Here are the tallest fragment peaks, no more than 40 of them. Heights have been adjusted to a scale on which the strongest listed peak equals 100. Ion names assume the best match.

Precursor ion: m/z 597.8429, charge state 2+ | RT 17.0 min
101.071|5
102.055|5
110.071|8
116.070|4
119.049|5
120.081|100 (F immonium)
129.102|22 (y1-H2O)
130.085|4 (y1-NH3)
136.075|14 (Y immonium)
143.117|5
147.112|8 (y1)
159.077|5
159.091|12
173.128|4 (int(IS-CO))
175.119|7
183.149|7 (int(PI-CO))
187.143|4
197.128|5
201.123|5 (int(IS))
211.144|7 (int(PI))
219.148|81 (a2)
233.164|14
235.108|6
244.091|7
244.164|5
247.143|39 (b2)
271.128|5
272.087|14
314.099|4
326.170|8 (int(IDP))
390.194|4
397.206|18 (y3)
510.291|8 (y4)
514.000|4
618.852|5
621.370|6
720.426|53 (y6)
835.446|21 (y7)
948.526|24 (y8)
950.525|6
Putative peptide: VFIDPIISYK
Match confidence: 99%
Modifications: none; Theoretical neutral mass: 1193.6696 Da; Bond coverage: 6 of 9; Protein: Gelsolin-related protein of 125 kDa (gnrA, O96923); Taxon: Dictyostelium discoideum

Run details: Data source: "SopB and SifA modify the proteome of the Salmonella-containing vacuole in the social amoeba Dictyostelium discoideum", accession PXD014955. The study's record names Dictyostelium discoideum and Salmonella enterica subsp. enterica serovar Typhimurium str. 14028S. Experimental condition: fraction: gel slice 2. The digesting enzyme was trypsin. The instrument in this experiment was Q Exactive; ions were fragmented by HCD.